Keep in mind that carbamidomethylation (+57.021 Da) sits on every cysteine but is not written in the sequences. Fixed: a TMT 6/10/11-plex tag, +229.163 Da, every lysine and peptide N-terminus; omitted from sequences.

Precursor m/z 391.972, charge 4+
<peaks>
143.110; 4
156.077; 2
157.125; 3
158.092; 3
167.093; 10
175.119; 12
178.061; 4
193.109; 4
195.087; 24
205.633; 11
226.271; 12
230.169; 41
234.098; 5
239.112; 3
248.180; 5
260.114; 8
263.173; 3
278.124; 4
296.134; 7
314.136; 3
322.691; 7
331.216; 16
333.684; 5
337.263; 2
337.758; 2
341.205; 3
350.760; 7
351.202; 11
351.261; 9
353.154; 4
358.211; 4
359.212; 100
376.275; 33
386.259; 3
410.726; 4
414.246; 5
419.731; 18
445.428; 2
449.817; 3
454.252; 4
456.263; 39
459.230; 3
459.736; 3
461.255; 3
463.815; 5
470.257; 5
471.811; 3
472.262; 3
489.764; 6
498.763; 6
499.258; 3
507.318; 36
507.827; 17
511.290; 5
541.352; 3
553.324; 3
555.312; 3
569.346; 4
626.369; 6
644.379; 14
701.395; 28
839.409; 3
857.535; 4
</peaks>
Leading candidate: EPLGTHGHMK
Chance of being right: 0.99
Mods: only the fixed ones | Elemental formula: C63[13C]8H115N17[15N]2O18S | Monoisotopic mass: 1563.8597 Da | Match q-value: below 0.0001 | Protein match: Pre-rRNA-processing protein TSR1 homolog (TSR1, Q2NL82) | Protein's organism: Homo sapiens | Neutral mass: 1563.859 Da
Identified fragments: 167.093 = internal HG-28, 195.087 = internal HG, 230.169 = cleaved tag, 239.112 = internal TH, 278.124 = internal GTH-18, 296.134 = internal GTH, 322.691 = y3^2, 331.216 = a1, 351.202 = y4^2, 353.154 = internal GTHG, 359.212 = b1, 376.275 = y1, 419.731 = y5^2, 456.263 = b2, 461.255 = b7^2, 470.257 = y6^2, 489.764 = y7-18^2, 498.763 = y7^2, 507.318 = y2, 541.352 = a3, 555.312 = y8^2, 569.346 = b3, 626.369 = b4, 644.379 = y3, 701.395 = y4

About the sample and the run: The sample was prepared from Homo sapiens. Sample conditions: strain: SaOS-2; material: osteosarcoma cells; tmt mix: MST4 overexpression and empty vector control, three replicates each. The protease used was trypsin. The spectra come from Orbitrap Fusion, and fragmentation was by HCD.